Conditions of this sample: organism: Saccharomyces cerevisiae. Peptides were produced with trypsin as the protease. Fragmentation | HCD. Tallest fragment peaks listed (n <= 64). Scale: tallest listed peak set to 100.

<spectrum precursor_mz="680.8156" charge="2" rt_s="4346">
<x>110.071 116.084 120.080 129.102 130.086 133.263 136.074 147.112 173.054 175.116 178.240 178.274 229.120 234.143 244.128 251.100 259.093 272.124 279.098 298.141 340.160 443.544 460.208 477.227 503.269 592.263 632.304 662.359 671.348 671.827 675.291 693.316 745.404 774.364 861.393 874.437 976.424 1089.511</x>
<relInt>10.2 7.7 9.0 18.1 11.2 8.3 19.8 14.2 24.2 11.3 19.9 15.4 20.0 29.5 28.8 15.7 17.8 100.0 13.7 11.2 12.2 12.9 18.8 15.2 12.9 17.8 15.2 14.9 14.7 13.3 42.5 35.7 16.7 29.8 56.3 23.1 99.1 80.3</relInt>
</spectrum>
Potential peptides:
1. DGVLDSVT[Dehydrated]DQDSK | 0.80
2. DGVLDSVTD[Dehydrated]QDSK | 0.10
3. other | 0.10
Fragment assignments under the best match: 147.112 -> y(1); 234.143 -> y(2); 477.227 -> y(4); 592.263 -> y(5); 675.291 -> y(6); 774.364 -> y(7); 861.393 -> y(8); 976.424 -> y(9); 1089.511 -> y(10); 173.054 -> b(2); 272.124 -> b(3); 129.102 -> y(1)-H2O; 130.086 -> y(1)-NH3; 460.208 -> y(4)-NH3; 244.128 -> a(3); 229.120 -> LD internal; 298.141 -> VT[Dehydrated]D internal